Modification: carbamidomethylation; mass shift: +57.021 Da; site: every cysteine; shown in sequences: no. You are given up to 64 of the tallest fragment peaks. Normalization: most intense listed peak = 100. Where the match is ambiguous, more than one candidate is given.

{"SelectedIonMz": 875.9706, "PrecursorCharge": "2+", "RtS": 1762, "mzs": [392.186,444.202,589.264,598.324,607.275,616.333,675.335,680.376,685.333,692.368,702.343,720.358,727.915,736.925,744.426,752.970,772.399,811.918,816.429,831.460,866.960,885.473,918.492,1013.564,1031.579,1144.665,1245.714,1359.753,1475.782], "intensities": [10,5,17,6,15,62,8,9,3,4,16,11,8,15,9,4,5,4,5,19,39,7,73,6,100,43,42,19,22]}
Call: YDLNTIISSKPKDEK 99%
Modifications: none
Theoretical neutral mass: 1749.9149 Da
Error: +6.7 ppm
Backbone bonds with an ion: 10 of 14
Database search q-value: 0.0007
Precursor neutral mass: 1749.927 Da
Order taken from the database: Y1-D2, P11-D13, E14-K15
Fragment assignments: 616.33 (y5) | 744.43 (y6) | 831.46 (y7) | 918.49 (y8) | 1031.58 (y9) | 1144.67 (y10) | 1245.71 (y11) | 1359.75 (y12) | 680.38 (y12++) | 736.93 (y13++) | 392.19 (b3) | 607.28 (b5) | 720.36 (b6) | 1475.78 (b13) | 598.32 (y5-H2O) | 1013.56 (y9-H2O) | 727.92 (y13-H2O++) | 589.26 (b5-H2O) | 702.34 (b6-H2O) | 816.43 (b7-NH3) | 692.37 (a6) | 866.96 (prec-H2O++)

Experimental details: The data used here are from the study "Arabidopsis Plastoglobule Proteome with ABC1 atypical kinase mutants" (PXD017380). The biological material was derived from Arabidopsis thaliana. Sample details: strain: Col-0; time: 2.5 weeks growth; medium: soil, 16 hour photoperiod. Digestion: trypsin. Tandem mass spectra were obtained on Q Exactive.